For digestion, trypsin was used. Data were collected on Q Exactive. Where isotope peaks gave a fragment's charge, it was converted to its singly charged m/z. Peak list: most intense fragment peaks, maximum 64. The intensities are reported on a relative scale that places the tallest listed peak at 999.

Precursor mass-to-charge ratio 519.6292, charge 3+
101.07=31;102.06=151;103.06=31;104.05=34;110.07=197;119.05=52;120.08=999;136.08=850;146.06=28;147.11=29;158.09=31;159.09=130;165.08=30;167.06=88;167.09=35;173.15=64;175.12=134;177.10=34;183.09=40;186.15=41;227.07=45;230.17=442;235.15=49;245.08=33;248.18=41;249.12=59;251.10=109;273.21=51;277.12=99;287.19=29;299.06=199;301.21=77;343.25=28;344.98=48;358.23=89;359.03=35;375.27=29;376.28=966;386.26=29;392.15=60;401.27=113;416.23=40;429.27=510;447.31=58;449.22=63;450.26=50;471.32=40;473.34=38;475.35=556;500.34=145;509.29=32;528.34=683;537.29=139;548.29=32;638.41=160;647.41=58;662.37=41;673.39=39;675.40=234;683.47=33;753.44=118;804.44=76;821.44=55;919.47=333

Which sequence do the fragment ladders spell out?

The neutral mass of the precursor (m/z 519.6292, 3+) is 1555.866 Da.

y series (read from the C-terminus; start 19.018, water plus a proton):
y1 376.28: +357.26 = K(+229.16)
y2 475.35: +99.07 = V
y3 638.41: +163.06 = Y
y4 753.44: +115.03 = D
From the final y ion to the full peptide (MH+): 803.43 = a stretch that the mass alone does not identify

The b-ion series, read from the N-terminus, with a start of 1.007 (one proton):
b1 301.21: +300.20 = A with the terminal +229.16
b2 358.23: +57.02 = G
b3 429.27: +71.04 = A
b4 528.34: +99.07 = V
b5 675.40: +147.06 = F
b6 804.44: +129.04 = E
b7 919.47: +115.03 = D
MH+ - H2O - last b ion: 619.39 = a stretch that the mass alone does not identify

For the matched peptide, (+229.16)-AGAVFEDYVK(+229.16), the calculated mass is 1555.865 Da.

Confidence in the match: firm, 99%
Assignments:
- 120.08: imm(F)
- 376.28: y1
- 136.08: imm(Y)
- 528.34: b4
- 475.35: y2
- 429.27: b3
- 230.17: cleaved tag
- 919.47: b7
- 675.40: b5
- 638.41: y3
- 102.06: imm(E)
- 500.34: a4
- 753.44: y4
- 401.27: a3
- 277.12: FE internal
- 358.23: b2
- 301.21: b1
- 804.44: b6
- 392.15: FED internal
- 249.12: FE-CO internal
- 647.41: a5
- 273.21: a1
- 227.07: ED-H2O internal
- 245.08: ED internal